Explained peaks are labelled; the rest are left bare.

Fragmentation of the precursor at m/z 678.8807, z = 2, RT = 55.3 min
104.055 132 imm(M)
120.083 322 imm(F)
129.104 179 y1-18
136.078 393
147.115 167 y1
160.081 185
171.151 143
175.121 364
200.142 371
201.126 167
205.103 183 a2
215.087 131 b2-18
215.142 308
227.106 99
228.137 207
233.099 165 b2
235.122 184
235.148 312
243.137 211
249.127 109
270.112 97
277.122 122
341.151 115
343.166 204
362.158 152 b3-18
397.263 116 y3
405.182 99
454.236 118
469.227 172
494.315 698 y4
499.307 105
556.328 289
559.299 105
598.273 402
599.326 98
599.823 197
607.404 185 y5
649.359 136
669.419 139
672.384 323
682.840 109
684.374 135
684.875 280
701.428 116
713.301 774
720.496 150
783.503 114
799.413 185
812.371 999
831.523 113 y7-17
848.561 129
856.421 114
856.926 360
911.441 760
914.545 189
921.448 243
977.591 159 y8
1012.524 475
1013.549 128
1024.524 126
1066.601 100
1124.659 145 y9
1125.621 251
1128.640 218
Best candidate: MTFEQILPHLK, probability 99%
Modifications: none
Elemental formula: C63H101N15O16S
Mass error: +14.5 ppm
Share of listed intensity explained: 20%
Cleavages seen: 6 of 10
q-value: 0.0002
Measured neutral mass: 1355.747 Da

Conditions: Sample conditions: material: bacterial cells; medium: meat simulation medium; time: exponential growth phase. Proteolytic enzyme: trypsin. Tandem mass spectra were obtained on Q Exactive HF-X by means of HCD fragmentation.